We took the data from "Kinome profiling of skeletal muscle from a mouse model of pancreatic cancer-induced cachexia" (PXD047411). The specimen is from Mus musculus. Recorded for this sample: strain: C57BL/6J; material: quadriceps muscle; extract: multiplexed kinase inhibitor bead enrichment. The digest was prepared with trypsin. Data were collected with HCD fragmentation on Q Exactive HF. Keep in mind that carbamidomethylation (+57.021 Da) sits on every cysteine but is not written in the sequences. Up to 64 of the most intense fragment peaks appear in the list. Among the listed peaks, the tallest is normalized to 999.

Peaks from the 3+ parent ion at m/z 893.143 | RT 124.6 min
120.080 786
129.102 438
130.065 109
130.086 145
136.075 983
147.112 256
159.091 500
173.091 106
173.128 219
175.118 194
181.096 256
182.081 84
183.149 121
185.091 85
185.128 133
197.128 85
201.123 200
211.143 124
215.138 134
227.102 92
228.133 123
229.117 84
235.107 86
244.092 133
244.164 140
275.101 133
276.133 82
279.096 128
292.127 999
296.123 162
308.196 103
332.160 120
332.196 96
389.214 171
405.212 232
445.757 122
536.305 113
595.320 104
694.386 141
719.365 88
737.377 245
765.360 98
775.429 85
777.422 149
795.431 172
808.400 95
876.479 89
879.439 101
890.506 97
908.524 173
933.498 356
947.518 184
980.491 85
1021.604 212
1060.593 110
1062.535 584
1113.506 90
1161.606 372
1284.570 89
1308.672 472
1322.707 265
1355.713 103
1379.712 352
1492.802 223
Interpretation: HVSLGTVTLLWDPPLIDGGSPIINY (probable, 90%)
Modified residues: none; Intensity explained: 31%; Bond coverage: 9 of 24; From protein: Titin (Ttn, A2ASS6); Position in protein: 29165-29189; Organism: Mus musculus; Precursor neutral mass: 2676.407 Da; Cleavage: one end was not made by the enzyme
Fragment matches: 136.075 imm(Y) | 159.091 imm(W) | 1161.606 y11 | 1322.707 b12 | 1021.604 b10 | 908.524 b9 | 795.431 b8 | 389.214 b8-H2O++ | 296.123 y2 | 777.422 b8-H2O | 694.386 b7 | 279.096 y2-NH3 | 445.757 b9-H2O++ | 536.305 int. PPLID | 595.320 b6 | 308.196 int. PPL | 1355.713 y13 | 890.506 b9-H2O | 182.081 y1